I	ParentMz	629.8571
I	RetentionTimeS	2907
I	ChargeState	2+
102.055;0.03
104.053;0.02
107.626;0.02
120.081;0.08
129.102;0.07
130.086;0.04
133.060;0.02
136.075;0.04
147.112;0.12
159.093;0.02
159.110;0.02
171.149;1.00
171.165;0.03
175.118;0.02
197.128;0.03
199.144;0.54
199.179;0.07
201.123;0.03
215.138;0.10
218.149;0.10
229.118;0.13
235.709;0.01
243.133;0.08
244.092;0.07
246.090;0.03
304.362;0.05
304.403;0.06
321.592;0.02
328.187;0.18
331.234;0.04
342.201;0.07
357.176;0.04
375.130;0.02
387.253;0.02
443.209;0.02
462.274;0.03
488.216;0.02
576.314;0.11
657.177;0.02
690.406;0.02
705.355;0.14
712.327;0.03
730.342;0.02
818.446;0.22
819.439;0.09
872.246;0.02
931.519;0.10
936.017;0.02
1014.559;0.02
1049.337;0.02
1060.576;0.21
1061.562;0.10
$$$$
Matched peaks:
* 147.112 = y1
* 218.149 = y2
* 331.234 = y3
* 462.274 = y4
* 576.314 = y5
* 705.355 = y6
* 818.446 = y7
* 931.519 = y8
* 1060.576 = y9
* 199.144 = b2
* 328.187 = b3
* 129.102 = y1-H2O
* 130.086 = y1-NH3
* 201.123 = y2-NH3
* 171.149 = a2
* 215.138 = int(EL-CO)
* 229.118 = int(VE)
* 243.133 = int(EL)
* 244.092 = int(EN)
* 246.090 = int(NM)
* 342.201 = int(VEL)
* 357.176 = int(LEN)
* 375.130 = int(ENM)
* 488.216 = int(LENM)
* 102.055 = imm(E)
* 104.053 = imm(M)
Best match: VVELLENMLAK [secure]
Molecular formula: C56H99N13O17S; Calculated mass: 1257.7003 Da; Precursor error: -0.5 ppm; Bonds covered: 9 of 10; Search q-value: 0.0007; Order taken from the database: none

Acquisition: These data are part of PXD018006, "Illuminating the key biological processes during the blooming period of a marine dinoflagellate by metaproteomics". Taxonomy: Prorocentrum donghaiense. Sample details: material: cells (field phytoplankton); setting: coastal sea, dinoflagellate bloom area; extract: tryptic peptides, high-pH reversed-phase fraction. Proteolysis: trypsin. Setup: Q Exactive HF, HCD.